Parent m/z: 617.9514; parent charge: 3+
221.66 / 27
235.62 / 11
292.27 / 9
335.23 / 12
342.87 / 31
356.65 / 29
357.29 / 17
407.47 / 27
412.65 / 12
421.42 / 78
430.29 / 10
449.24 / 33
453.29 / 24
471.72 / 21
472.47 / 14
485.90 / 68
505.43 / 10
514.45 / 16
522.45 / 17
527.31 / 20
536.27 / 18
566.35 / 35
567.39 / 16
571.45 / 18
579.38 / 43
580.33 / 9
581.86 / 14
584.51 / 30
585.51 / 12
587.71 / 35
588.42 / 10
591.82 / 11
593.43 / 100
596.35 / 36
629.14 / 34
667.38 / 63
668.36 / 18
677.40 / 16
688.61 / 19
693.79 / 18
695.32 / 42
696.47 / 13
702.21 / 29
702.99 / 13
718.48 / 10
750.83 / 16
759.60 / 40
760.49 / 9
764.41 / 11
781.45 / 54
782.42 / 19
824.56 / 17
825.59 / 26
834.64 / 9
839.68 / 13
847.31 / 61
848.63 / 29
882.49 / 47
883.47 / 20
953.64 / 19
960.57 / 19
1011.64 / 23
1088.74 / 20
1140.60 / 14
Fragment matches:
* 335.23 = y2 +C[+57.0215]R
* 449.24 = y3 +N
* 596.35 = y4 +F
* 667.38 = y5 +A
* 781.45 = y6 +N
* 882.49 = y7 +T
* 1011.64 = y8 +E
* 1140.60 = y9 +E
* 834.64 = y13^2
* 235.62 = b3^2 +[+27.9949]-RRE
* 292.27 = b4^2 +L
* 421.42 = b6^2 +EE
* 485.90 = b7^2 +E
* 536.27 = b8^2 +T
* 593.43 = b9^2 +N
* 629.14 = b10^2 +A
* 759.60 = b12^2 +FN
* 839.68 = b13^2 +C[+57.0215]
* 764.41 = y6-NH3
* 825.59 = y13-H2O^2
* 453.29 = b3-NH3
* 566.35 = b4-NH3
* 527.31 = b8-H2O^2
* 584.51 = b9-H2O^2
* 567.39 = b4-NH3 iso1
* 668.36 = y5 iso1
* 782.42 = y6 iso1
* 883.47 = y7 iso1
Proposed peptides:
1. [+27.9949]-RRELEEETNAFNC[+57.0215]R	0.85
Modified residues: formylation on the N-terminus and carbamidomethylation on C13
Calculated monoisotopic mass: 1850.8330 Da
Error: -0.3 ppm
Bond coverage: 12 of 13
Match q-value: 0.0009
Protein match: Septin-8 (Septin8, B0BNF1)
Position in protein: 388-401
Organism: Rattus norvegicus
Precursor neutral mass: 1850.832 Da
Residues whose order the peaks leave open: R2-E3

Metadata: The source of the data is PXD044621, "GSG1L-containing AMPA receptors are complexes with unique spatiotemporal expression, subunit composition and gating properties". Sample origin: Rattus norvegicus. Sample details: material: brain membranes; extract: affinity purified protein complexes, in-gel tryptic digest. The enzyme used for digestion was trypsin. The instrument in this experiment was LTQ Orbitrap Elite. The fragment scans are low resolution (about ±0.5 m/z).